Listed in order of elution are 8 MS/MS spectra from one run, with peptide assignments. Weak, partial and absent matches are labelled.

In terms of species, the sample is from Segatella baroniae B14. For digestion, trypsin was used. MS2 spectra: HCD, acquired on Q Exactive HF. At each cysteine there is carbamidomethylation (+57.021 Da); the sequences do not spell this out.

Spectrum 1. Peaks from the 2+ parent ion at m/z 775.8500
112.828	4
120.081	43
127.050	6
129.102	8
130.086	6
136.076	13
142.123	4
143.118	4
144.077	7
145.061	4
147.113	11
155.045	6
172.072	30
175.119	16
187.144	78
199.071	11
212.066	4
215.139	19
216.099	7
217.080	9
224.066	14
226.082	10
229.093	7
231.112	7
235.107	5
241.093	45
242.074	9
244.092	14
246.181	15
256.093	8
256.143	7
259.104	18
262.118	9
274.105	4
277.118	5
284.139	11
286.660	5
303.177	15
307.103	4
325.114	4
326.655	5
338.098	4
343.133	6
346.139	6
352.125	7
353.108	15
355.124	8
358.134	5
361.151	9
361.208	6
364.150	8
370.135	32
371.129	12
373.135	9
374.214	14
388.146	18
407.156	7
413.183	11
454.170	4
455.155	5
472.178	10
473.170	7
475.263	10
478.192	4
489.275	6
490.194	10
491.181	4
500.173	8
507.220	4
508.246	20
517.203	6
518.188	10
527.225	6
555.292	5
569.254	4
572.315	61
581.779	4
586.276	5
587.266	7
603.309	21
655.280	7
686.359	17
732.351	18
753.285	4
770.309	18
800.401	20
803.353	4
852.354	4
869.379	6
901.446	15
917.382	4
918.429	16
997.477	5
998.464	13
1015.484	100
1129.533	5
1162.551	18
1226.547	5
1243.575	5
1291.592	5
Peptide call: NGSEFPWENQDVK with an M+1 precursor (99%)
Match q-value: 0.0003
Species: Segatella baroniae
Order not shown by the fragments: N1-G2, N9-Q10
Fragment assignments: 120.081 = F immonium, 127.050 = int GS-H2O, 129.102 = y1-H2O, 130.086 = y1-NH3, 144.077 = a2, 145.061 = int GS, 147.113 = y1, 155.045 = b2-NH3, 172.072 = b2, 199.071 = int SE-H2O, 216.099 = int EN-CO, 217.080 = int SE, 226.082 = int EN-H2O, 231.112 = a3, 241.093 = b3-H2O, 242.074 = b3-NH3, 244.092 = int EN, 246.181 = y2, 256.093 = int GSE-H2O, 256.143 = int PW-CO, 259.104 = b3, 274.105 = int GSE, 277.118 = int EF, 284.139 = int PW, 346.139 = int SEF-H2O, 358.134 = int NQD, 361.208 = y3, 364.150 = int SEF, 370.135 = b4-H2O, 388.146 = b4, 413.183 = int PWE, 508.246 = y8 2+, 517.203 = b5-H2O, 518.188 = b5-NH3, 527.225 = int PWEN, 581.779 = y9 2+, 603.309 = y5, 655.280 = int PWENQ, 732.351 = y6, 770.309 = int PWENQD, 918.429 = y7, 997.477 = y8-H2O, 998.464 = y8-NH3, 1015.484 = y8, 1162.551 = y9, 1291.592 = y10

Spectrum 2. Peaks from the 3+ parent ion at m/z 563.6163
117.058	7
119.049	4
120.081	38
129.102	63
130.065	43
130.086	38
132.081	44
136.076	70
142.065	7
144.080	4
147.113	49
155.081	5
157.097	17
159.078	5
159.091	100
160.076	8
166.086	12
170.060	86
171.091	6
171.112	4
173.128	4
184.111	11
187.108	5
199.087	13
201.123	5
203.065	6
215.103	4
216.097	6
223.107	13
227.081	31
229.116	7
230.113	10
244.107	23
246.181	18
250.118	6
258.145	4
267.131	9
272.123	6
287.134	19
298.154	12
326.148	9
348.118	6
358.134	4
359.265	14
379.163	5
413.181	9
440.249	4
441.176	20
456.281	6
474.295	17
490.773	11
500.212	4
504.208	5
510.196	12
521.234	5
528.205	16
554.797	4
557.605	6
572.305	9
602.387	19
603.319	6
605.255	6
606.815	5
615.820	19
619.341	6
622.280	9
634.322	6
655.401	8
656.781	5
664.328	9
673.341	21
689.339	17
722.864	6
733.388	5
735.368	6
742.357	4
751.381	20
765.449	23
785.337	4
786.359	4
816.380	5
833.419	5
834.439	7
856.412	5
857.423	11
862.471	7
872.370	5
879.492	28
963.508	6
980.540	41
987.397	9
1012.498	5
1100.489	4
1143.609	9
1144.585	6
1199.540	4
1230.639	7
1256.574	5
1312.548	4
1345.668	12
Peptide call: WGVDSYTNYKDIVK with an M+1 precursor (99%)
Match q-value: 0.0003
Species: Segatella baroniae
Order not shown by the fragments: none
Fragment assignments: 129.102 = y1-H2O, 130.086 = y1-NH3, 136.076 = Y immonium, 147.113 = y1, 157.097 = int GV, 159.091 = W immonium, 187.108 = int VD-CO, 201.123 = int DI-CO, 203.065 = int DS, 215.103 = int VD, 216.097 = int TN, 229.116 = int DI, 244.107 = b2, 246.181 = y2, 272.123 = int GVD, 359.265 = y3, 379.163 = int YTN, 440.249 = y7 2+, 456.281 = y4-H2O, 474.295 = y4, 490.773 = y8 2+, 521.234 = int NYKD, 557.605 = parent-NH3 3+, 572.305 = y9 2+, 602.387 = y5, 606.815 = y10-H2O 2+, 615.820 = y10 2+, 656.781 = b11-NH3 2+, 664.328 = y11-H2O 2+, 673.341 = y11 2+, 722.864 = y12 2+, 751.381 = y13 2+, 765.449 = y6, 862.471 = y7-NH3, 879.492 = y7, 963.508 = y8-NH3, 980.540 = y8, 1143.609 = y9, 1230.639 = y10, 1312.548 = b11-NH3, 1345.668 = y11

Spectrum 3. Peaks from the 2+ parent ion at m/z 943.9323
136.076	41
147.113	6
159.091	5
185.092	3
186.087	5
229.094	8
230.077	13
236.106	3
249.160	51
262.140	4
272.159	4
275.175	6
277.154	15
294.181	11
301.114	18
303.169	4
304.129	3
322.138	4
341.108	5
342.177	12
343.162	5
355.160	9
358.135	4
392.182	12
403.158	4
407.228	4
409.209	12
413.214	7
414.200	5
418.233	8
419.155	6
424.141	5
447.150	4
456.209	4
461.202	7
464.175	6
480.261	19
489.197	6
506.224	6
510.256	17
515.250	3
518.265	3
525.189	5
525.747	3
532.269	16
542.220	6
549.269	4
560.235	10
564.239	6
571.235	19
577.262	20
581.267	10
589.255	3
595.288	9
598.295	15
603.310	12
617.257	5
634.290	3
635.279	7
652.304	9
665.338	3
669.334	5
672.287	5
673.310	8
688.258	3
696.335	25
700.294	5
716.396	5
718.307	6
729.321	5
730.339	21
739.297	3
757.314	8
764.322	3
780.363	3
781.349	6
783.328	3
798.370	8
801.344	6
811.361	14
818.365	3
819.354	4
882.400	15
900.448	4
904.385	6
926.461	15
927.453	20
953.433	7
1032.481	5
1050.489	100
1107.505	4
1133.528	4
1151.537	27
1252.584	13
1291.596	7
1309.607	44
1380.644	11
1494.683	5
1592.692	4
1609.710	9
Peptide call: YIDNAGTTPAADTDWFK with an M+1 precursor (99%)
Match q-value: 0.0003
Species: Segatella baroniae
Order not shown by the fragments: Y1-I2
Fragment assignments: 136.076 = Y immonium, 147.113 = y1, 159.091 = W immonium, 186.087 = int NA, 230.077 = int DN, 249.160 = a2, 277.154 = b2, 294.181 = y2, 301.114 = int DNA, 343.162 = int IDN, 355.160 = int PAAD, 358.135 = int DNAG, 392.182 = b3, 403.158 = int TDW, 414.200 = int IDNA, 456.209 = int PAADT, 480.261 = y3, 489.197 = b4-NH3, 506.224 = b4, 525.747 = y9 2+, 549.269 = a5, 560.235 = b5-NH3, 571.235 = int PAADTD, 577.262 = b5, 595.288 = y4, 617.257 = b6-NH3, 696.335 = y5, 718.307 = b7-NH3, 811.361 = y6, 818.365 = b8-H2O, 819.354 = b8-NH3, 882.400 = y7, 953.433 = y8, 1032.481 = y9-H2O, 1050.489 = y9, 1133.528 = y10-H2O, 1151.537 = y10, 1252.584 = y11, 1309.607 = y12, 1380.644 = y13, 1494.683 = y14, 1592.692 = b15, 1609.710 = y15

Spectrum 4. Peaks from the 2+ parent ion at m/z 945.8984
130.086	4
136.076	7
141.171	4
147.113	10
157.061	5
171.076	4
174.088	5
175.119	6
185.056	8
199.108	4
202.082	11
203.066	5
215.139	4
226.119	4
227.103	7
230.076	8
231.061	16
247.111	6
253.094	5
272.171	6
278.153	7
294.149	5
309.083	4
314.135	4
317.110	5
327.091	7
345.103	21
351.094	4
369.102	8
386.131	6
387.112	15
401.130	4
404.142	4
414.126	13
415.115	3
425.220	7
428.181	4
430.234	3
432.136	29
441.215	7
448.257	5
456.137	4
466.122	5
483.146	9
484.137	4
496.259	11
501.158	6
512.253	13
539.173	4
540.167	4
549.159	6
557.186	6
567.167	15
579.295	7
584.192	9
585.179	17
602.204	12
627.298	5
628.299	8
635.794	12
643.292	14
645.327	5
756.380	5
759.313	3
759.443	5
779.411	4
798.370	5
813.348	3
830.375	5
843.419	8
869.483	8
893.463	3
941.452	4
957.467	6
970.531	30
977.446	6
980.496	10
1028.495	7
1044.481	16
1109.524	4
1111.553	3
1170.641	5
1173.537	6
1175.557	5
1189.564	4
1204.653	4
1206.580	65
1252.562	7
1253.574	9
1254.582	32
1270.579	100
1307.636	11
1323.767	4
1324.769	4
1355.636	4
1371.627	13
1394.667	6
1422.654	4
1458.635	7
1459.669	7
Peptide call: DDNSSTPESNSLMAFM(+15.99)K with an M+1 precursor (75%) / DDNSSTPESNSLM(+15.99)AFMK with an M+1 precursor (20%)
Too few site-determining ions to place the modification firmly.
Species: Segatella baroniae
Fragment assignments (top candidate): 130.086 = y1-NH3, 147.113 = y1, 174.088 = int NS-CO, 199.108 = int TP, 202.082 = int NS, 203.066 = a2, 227.103 = int PE, 230.076 = int DN, 231.061 = b2, 294.149 = y2, 314.135 = int PES, 317.110 = a3, 327.091 = b3-H2O, 345.103 = b3, 404.142 = a4, 414.126 = b4-H2O, 415.115 = b4-NH3, 432.136 = b4, 441.215 = y3, 448.257 = y4-CH4SO, 501.158 = b5-H2O, 512.253 = y4, 579.295 = y5-CH4SO, 602.204 = b6-H2O, 635.794 = y11 2+, 643.292 = y5, 756.380 = y6, 779.411 = y7-CH4SO, 798.370 = y15-CH4SO 2+, 830.375 = y15 2+, 843.419 = y7, 1044.481 = y9, 1109.524 = y10-CH4SO, 1173.537 = y10, 1206.580 = y11-CH4SO, 1252.562 = y11-H2O, 1253.574 = y11-H2O isotope, 1270.579 = y11, 1307.636 = y12-CH4SO, 1371.627 = y12, 1394.667 = y13-CH4SO

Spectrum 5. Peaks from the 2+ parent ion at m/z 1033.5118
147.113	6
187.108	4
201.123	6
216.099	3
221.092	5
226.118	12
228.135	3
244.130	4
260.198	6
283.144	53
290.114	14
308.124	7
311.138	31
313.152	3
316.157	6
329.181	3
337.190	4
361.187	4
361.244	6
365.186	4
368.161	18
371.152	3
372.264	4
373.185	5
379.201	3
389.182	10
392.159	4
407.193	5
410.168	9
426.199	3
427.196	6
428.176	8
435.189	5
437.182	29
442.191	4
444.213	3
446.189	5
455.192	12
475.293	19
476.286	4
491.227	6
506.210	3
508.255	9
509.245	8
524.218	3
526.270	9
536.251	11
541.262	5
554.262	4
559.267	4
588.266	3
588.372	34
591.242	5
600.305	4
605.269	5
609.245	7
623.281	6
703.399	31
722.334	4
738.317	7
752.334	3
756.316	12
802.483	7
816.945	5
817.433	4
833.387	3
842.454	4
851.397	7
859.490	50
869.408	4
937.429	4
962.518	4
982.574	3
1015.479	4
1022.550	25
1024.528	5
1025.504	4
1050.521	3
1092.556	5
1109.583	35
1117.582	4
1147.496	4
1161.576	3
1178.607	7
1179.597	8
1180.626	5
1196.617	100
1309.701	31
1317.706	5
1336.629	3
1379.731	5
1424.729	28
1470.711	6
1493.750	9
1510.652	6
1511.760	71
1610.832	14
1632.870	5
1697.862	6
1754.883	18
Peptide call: FYGSVSDISSYGVDLNTLK with an M+1 precursor (99%)
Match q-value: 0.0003
Species: Segatella baroniae
Order not shown by the fragments: F1-Y2, G12-V13
Fragment assignments: 147.113 = y1, 187.108 = int SV, 201.123 = int IS, 216.099 = int NT, 221.092 = int YG, 226.118 = int GSV-H2O, 228.135 = int LN, 244.130 = int GSV, 260.198 = y2, 283.144 = a2, 290.114 = int YGS-H2O, 308.124 = int YGS, 311.138 = b2, 329.181 = int LNT, 361.244 = y3, 368.161 = b3, 407.193 = int YGSV, 427.196 = a4, 435.189 = int YGVD, 437.182 = b4-H2O, 444.213 = int DLNT, 455.192 = b4, 475.293 = y4, 526.270 = a5, 536.251 = b5-H2O, 554.262 = b5, 588.372 = y5, 623.281 = b6-H2O, 703.399 = y6, 738.317 = b7-H2O, 756.316 = b7, 851.397 = b8-H2O, 859.490 = y8, 869.408 = b8, 1022.550 = y9, 1092.556 = y10-NH3, 1109.583 = y10, 1178.607 = y11-H2O, 1179.597 = y11-NH3, 1196.617 = y11, 1309.701 = y12, 1424.729 = y13, 1493.750 = y14-H2O, 1511.760 = y14, 1610.832 = y15, 1697.862 = y16, 1754.883 = y17

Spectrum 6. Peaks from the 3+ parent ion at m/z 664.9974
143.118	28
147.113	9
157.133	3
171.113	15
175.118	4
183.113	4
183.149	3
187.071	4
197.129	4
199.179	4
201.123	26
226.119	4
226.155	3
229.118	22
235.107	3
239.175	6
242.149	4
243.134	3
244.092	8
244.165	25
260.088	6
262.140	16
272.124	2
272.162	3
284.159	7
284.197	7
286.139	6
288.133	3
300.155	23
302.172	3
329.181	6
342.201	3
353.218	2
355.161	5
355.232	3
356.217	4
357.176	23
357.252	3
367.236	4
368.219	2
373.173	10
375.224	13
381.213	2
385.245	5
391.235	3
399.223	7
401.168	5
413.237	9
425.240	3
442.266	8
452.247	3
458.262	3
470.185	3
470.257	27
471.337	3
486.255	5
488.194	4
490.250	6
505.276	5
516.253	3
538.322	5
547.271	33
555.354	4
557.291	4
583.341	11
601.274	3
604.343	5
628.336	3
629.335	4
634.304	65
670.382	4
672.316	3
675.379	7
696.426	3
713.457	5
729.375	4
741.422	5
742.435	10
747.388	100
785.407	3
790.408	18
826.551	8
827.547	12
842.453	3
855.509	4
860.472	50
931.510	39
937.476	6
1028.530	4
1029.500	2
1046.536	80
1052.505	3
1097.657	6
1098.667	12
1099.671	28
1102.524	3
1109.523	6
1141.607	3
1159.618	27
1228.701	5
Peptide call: STILGTFYGDFDAVNFPK with an M+1 precursor (85%) / other (15%)
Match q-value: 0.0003
Species: Segatella baroniae
Order not shown by the fragments: S1-I3, L4-Y8
Fragment assignments: 147.113 = y1, 226.155 = y2-H2O, 244.165 = y2, 284.159 = b3-H2O, 302.172 = b3, 391.235 = y3, 505.276 = y4, 604.343 = y5, 675.379 = y6, 790.408 = y7, 937.476 = y8, 1052.505 = y9, 1109.523 = y10

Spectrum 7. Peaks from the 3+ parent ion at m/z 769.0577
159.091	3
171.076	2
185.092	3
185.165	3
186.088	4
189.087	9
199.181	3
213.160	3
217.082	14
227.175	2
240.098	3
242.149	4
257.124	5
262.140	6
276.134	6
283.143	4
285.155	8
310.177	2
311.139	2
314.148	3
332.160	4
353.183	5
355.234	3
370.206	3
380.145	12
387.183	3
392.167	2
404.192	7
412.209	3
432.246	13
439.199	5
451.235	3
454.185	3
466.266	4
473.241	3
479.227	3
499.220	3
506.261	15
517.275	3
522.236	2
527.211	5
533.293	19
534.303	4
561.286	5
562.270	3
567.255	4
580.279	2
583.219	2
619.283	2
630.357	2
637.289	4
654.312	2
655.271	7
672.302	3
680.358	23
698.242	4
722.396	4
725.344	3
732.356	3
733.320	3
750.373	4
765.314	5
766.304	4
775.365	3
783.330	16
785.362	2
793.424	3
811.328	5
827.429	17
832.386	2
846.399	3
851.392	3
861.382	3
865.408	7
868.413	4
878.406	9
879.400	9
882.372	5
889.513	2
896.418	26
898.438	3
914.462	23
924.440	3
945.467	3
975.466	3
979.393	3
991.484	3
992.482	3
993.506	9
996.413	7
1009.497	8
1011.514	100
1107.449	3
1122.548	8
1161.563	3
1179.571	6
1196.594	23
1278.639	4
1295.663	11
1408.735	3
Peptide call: SEYFQQLIVGQPSFFTGLDK with an M+1 precursor (99%)
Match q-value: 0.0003
Species: Segatella baroniae
Order not shown by the fragments: S1-E2, G10-Q11, G17-L18, D19-K20
Fragment assignments: 185.092 = int PS, 185.165 = int IV-CO, 186.088 = int GQ, 189.087 = a2, 199.181 = int LI-CO, 213.160 = int IV, 217.082 = b2, 227.175 = int LI, 242.149 = int QL, 257.124 = int QQ, 262.140 = y2, 276.134 = int FQ, 283.143 = int YF-CO, 285.155 = int VGQ, 311.139 = int YF, 314.148 = int PSF-H2O, 332.160 = int PSF, 355.234 = int QLI, 370.206 = int QQL, 380.145 = b3, 404.192 = int FQQ, 432.246 = y4, 439.199 = int YFQ, 479.227 = int PSFF, 499.220 = a4, 506.261 = y9 2+, 517.275 = int FQQL, 527.211 = b4, 533.293 = y5, 561.286 = y10-H2O 2+, 567.255 = int YFQQ, 580.279 = int PSFFT, 655.271 = b5, 680.358 = y6, 765.314 = b6-H2O, 766.304 = b6-NH3, 783.330 = b6, 827.429 = y7, 878.406 = b7-H2O, 896.418 = b7, 914.462 = y8, 991.484 = b8-H2O, 992.482 = b8-H2O isotope, 993.506 = y9-H2O, 1009.497 = b8, 1011.514 = y9, 1122.548 = y10-NH3, 1179.571 = y11-NH3, 1196.594 = y11, 1278.639 = y12-NH3, 1295.663 = y12, 1408.735 = y13

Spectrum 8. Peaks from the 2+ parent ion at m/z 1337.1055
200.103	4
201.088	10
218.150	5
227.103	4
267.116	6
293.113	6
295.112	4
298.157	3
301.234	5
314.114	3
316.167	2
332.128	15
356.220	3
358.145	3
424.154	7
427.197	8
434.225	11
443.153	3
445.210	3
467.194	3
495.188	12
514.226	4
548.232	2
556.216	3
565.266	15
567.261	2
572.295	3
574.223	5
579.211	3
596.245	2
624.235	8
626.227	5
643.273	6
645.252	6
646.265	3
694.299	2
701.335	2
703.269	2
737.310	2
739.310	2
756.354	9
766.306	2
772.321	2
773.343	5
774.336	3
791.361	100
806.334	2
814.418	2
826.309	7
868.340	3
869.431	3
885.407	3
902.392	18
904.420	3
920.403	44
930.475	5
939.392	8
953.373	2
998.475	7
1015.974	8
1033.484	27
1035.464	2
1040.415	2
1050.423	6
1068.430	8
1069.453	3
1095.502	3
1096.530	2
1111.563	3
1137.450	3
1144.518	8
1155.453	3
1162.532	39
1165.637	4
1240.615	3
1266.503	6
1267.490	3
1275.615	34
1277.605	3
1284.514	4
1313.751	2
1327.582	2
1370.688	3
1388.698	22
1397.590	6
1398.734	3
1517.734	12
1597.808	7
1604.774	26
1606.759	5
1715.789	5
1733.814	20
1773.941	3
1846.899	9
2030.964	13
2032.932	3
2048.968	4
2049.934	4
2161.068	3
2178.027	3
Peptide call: AEMYEW(+15.99)LESELLEIEPEMSEAK with an M+1 precursor (99%)
Species: Segatella baroniae
Order not shown by the fragments: A1-E2, P16-E17, S19-E20, A21-K22
Fragment assignments: 201.088 = b2, 218.150 = y2, 227.103 = int EP, 267.116 = int MY-CO, 293.113 = int YE, 295.112 = int MY, 314.114 = b3-H2O, 316.167 = int W(+15.99)L, 332.128 = b3, 356.220 = int ELL, 358.145 = int PEM, 424.154 = int EMY, 427.197 = int EW(+15.99)L-H2O, 434.225 = y4, 445.210 = int EW(+15.99)L, 467.194 = a4, 495.188 = b4, 548.232 = y5-NH3, 565.266 = y5, 624.235 = b5, 626.227 = int MYEW(+15.99), 645.252 = int PEMSEA, 773.343 = y7-H2O, 774.336 = y7-NH3, 791.361 = y7, 826.309 = b6, 902.392 = y8-H2O, 920.403 = y8, 939.392 = b7, 1015.974 = y17-H2O 2+, 1033.484 = y9, 1050.423 = b8-H2O, 1068.430 = b8, 1137.450 = b9-H2O, 1144.518 = y10-H2O, 1162.532 = y10, 1266.503 = b10-H2O, 1275.615 = y11, 1284.514 = b10, 1370.688 = y12-H2O, 1388.698 = y12, 1397.590 = b11, 1517.734 = y13, 1604.774 = y14, 1715.789 = y15-H2O, 1733.814 = y15, 1846.899 = y16, 2030.964 = y17-H2O, 2048.968 = y17, 2178.027 = y18